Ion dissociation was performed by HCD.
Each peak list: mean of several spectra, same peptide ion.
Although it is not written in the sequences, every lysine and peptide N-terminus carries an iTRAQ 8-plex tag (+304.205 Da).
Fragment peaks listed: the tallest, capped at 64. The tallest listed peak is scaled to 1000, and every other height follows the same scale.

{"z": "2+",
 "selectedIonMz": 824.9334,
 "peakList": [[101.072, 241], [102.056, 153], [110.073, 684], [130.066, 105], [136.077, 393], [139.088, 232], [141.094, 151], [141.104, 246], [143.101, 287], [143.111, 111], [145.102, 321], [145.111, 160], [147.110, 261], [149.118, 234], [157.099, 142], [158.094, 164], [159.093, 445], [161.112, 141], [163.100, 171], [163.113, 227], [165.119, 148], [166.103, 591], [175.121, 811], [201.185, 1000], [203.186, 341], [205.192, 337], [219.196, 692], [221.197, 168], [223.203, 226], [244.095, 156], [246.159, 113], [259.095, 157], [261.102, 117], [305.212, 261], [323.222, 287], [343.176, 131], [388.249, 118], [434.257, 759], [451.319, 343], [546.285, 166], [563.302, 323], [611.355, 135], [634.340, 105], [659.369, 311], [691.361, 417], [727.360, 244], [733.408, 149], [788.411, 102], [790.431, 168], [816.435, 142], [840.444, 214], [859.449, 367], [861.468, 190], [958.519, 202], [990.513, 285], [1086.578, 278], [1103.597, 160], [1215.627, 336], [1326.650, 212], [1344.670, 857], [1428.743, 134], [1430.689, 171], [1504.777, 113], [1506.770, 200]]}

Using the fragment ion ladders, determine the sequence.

The neutral mass is 1647.852 Da for the 2+ precursor at m/z 824.9334.

y series, C-terminal residue first, counted from water plus a proton (19.018):
y1 175.121: +156.103 = R
y2 246.159: +71.038 = A
y4 546.285: +300.126 = a gap that could be H + Y, or N + W
y5 659.369: +113.084 = L/I
y6 788.411: +129.042 = E
y7 859.449: +71.038 = A
y8 958.519: +99.070 = V
y9 1086.578: +128.059 = Q
y10 1215.627: +129.049 = E
What is left from the last y ion to MH+: 433.23 = E with the terminal +304.21

b ladder (N-terminus first), start = proton (1.007):
b1 434.257: +433.250 = E with the terminal +304.21
b2 563.302: +129.045 = E
b3 691.361: +128.059 = Q
b4 790.431: +99.070 = V
b5 861.468: +71.037 = A
b6 990.513: +129.045 = E
b7 1103.597: +113.084 = L/I

That gives EEQVAEL<300.126>AR; these steps do not settle the rest. L stands for leucine or isoleucine, which have the same mass.

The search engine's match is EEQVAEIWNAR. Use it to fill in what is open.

The gap of 300.126 is WN, calculated 300.122.
Total: 1647.852 Da calculated, 1647.852 Da from the precursor.

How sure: 99%
Assigned peaks: 175.121 y1, 246.159 y2, 546.285 y4, 659.369 y5, 788.411 y6, 859.449 y7, 958.519 y8, 1086.578 y9, 1215.627 y10, 434.257 b1, 563.302 b2, 691.361 b3, 790.431 b4, 861.468 b5, 990.513 b6, 1103.597 b7, 158.094 y1-NH3, 343.176 y3-NH3, 816.435 precursor-NH3(2+), 101.072 imm. Q, 102.056 imm. E, 159.093 imm. W, 305.212 intact tag